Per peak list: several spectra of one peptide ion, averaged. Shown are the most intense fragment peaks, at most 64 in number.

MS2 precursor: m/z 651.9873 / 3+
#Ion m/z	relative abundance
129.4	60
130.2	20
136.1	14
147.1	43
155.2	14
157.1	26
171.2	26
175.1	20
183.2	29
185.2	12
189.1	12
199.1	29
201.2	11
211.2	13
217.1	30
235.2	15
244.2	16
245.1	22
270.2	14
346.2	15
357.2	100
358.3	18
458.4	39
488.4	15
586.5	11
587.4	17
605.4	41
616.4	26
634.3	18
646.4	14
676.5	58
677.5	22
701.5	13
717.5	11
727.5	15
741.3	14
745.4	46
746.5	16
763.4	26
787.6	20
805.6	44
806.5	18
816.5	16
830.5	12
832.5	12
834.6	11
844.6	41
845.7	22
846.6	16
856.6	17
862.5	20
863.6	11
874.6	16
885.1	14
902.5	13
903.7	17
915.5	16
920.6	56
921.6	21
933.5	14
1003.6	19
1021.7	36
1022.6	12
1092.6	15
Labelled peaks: [(147.1, "y1 +K"), (357.2, "y3 +PI"), (458.4, "y4 +T"), (605.4, "y5 +F"), (676.5, "y6 +A"), (805.6, "y7 +E"), (920.6, "y8 +D"), (1021.7, "y9 +T"), (1092.6, "y10 +A"), (217.1, "b2 +ES"), (634.3, "b6"), (763.4, "b7 +E"), (862.5, "b8 +V"), (933.5, "b9 +A"), (787.6, "y7-18"), (902.5, "y8-18"), (199.1, "b2-18"), (616.4, "b6-18"), (745.4, "b7-18"), (915.5, "b9-18"), (189.1, "a2"), (587.4, "y5-18 or y11-18^2"), (646.4, "parent-18^3"), (358.3, "y3 M+1"), (677.5, "y6 M+1"), (746.5, "b7-18 M+1"), (806.5, "y7 M+1"), (863.6, "b8 M+1"), (921.6, "y8 M+1"), (1022.6, "y9 M+1")]
Suggested sequence: ESSAKMEVATDEAFTPIK
Match probability: 99%
Modifications: none | Elemental formula: C84H136N20O31S | Calculated mass: 1952.9401 Da | Explained intensity: 58% | Backbone bonds with an ion: 12 of 17 | Residues the ladder does not order: E1-S2, S3-M6, P16-I17

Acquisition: Sample: Zea mays. The fragmentation method was HCD. Low-resolution MS/MS; allow 0.5 m/z on fragment masses.